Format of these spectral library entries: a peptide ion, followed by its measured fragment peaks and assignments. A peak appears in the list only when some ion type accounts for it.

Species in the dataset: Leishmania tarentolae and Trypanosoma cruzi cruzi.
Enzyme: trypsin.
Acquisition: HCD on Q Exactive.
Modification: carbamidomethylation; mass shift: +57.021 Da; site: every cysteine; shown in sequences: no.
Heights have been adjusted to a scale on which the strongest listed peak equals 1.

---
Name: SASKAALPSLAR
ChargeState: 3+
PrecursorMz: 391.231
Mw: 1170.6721
masses: [84.081, 86.097, 131.082, 157.097, 158.093, 159.077, 175.119, 185.092, 201.124, 216.135, 229.129, 246.156, 272.165, 280.166, 298.176, 358.208, 359.241, 384.260, 427.228, 445.242, 446.273, 498.268, 516.278, 525.316, 543.325, 629.362]
heights: [0.46, 1.00, 0.45, 0.12, 0.06, 0.27, 0.29, 0.12, 0.04, 0.11, 0.08, 0.11, 0.14, 0.04, 0.04, 0.08, 0.20, 0.05, 0.10, 0.08, 0.73, 0.06, 0.31, 0.19, 0.80, 0.13]
label: ["K-NH3 immonium", "L/I immonium", "a2+", "int. PS-CO", "y1-NH3+", "b2+", "y1+", "int. PS", "int. SL", "int. SK", "y2-NH3+", "y2+", "y5++", "int. LPS-H2O", "int. LPS", "int. ASKA", "y3+", "int. KAAL", "b5-H2O+", "b5+", "y4+", "b6-H2O+", "b6+", "y5-H2O+", "y5+", "b7+"]
Assignment confidence: 99%

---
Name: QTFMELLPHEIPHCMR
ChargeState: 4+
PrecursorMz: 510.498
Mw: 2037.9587
masses: [175.119, 207.124, 212.103, 215.139, 233.096, 235.119, 243.134, 251.122, 261.091, 267.108, 279.116, 342.146, 350.654, 359.171, 360.156, 362.182, 364.162, 374.174, 380.195, 392.852, 466.190, 477.246, 490.209, 540.248, 588.774, 603.248, 619.254, 700.303, 732.340, 813.387, 942.428, 1176.542]
heights: [0.12, 0.15, 0.10, 0.25, 0.15, 0.82, 0.19, 0.31, 0.31, 0.17, 0.10, 0.13, 0.10, 0.08, 0.09, 0.09, 0.35, 0.15, 0.12, 0.22, 0.23, 0.26, 0.12, 0.28, 0.52, 0.11, 0.44, 1.00, 0.28, 0.34, 0.46, 0.12]
label: ["y1+", "int. PH-CO", "b2-H2O+", "int. EL-CO", "int. ME-CO", "int. PH", "int. EL", "int. FM-CO", "int. ME", "int. HE", "int. FM", "y5-NH3++", "y5++", "b3-H2O+", "b3-NH3+", "int. HEI-H2O", "int. PHE", "int. MEL", "int. HEI", "y9+++", "y3+", "int. LPHE", "b4-H2O+", "y8++", "y9++", "y4+", "b5-H2O+", "y5+", "b6-H2O+", "y6+", "y7+", "y9+"]
Assignment confidence: 99%